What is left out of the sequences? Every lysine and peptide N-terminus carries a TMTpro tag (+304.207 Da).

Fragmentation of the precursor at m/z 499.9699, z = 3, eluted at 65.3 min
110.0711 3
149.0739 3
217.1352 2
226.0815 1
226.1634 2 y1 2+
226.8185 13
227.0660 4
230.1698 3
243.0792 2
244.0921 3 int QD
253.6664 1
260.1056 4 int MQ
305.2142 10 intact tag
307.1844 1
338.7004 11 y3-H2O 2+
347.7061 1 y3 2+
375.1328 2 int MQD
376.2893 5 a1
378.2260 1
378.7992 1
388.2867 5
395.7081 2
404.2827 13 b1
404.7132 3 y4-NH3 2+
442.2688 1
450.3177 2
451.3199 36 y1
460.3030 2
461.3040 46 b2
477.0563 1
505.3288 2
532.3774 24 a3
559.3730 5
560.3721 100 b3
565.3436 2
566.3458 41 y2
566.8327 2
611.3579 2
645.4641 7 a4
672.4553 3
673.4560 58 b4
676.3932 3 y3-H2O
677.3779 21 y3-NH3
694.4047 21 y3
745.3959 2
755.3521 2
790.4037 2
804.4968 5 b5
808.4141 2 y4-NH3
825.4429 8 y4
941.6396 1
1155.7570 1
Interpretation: VGVIMQDK
Estimated confidence: confident, 99%
Alternatives: none in contention
Calculated mass: 1496.8882 Da; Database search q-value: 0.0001

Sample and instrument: The digesting enzyme was trypsin. Mass spectrometer used: Orbitrap Fusion Lumos.